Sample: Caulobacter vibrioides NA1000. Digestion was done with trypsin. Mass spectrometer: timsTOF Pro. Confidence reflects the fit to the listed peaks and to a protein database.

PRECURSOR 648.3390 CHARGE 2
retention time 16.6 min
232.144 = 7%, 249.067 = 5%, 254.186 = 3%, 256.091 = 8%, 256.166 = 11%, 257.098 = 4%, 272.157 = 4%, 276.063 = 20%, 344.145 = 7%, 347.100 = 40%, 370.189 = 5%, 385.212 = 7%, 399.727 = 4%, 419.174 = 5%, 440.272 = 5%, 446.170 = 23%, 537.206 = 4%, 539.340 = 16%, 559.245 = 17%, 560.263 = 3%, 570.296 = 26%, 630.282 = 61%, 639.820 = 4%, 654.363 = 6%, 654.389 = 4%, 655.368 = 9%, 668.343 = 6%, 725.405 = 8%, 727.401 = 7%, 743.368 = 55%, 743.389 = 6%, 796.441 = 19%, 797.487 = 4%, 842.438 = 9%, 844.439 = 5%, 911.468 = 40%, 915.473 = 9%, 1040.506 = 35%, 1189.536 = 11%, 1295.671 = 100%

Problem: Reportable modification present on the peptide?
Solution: No, nothing to report.

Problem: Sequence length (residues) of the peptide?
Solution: 12 residues in total.

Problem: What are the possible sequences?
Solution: GVVEDAADVHRK (near certain)

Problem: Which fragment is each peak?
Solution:
256.17 b3
344.15 VED internal
385.21 b4
440.27 y3
539.34 y4
570.30 y10 2+
639.82 p-NH3 2+
654.36 y5
725.41 y6
796.44 y7
911.47 y8
1040.51 y9
1295.67 p

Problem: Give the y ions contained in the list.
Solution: y3, y4, y5, y6, y7, y8, y9 and y10.